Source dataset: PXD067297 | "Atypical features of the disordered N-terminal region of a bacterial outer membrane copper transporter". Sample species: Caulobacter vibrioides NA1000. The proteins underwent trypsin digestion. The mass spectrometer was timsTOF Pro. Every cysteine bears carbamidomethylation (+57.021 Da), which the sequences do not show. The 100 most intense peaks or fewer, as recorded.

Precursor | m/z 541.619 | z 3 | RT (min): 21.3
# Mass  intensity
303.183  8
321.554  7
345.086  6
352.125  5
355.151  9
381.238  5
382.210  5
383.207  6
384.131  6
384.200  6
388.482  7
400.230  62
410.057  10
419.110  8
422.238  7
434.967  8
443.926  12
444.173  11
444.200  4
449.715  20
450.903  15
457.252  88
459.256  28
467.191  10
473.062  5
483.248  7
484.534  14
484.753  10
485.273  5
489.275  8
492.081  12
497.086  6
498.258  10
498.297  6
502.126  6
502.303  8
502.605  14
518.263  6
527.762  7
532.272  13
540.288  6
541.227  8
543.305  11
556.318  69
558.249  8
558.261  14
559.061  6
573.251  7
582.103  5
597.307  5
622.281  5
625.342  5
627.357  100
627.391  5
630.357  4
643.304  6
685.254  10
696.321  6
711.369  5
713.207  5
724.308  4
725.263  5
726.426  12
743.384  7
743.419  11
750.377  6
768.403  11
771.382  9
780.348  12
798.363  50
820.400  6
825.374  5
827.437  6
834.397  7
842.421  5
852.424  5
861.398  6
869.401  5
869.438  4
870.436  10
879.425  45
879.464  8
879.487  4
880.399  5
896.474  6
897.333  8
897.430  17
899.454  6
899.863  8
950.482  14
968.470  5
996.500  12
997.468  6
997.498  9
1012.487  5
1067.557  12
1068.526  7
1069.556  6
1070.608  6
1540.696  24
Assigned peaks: y4-NH3 at 383.207; y4 at 400.230; internal QEGE at 444.173; y5 at 457.252; internal PQEGE at 541.227; y6 at 556.318; y7 at 627.357; y8 at 726.426; b7-H2O at 780.348; b7 at 798.363; a8 at 869.438; b8-H2O at 879.425; b8-NH3 at 880.399; b8 at 897.430; b9 at 996.500; b9 iso1 at 997.498
Best hit: EKPQEGEVVAVGPGAR 99%
Modified residues: none | Chemical formula: C69H115N21O24 | Theoretical neutral mass: 1621.8424 Da | Intensity explained: 43% | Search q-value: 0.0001 | From protein: Co-chaperonin GroES (groES, B8H164) | Protein positions: 33-48 | Neutral mass: 1621.835 Da | Order not fixed by the main ion series: E1-E7, P13-R16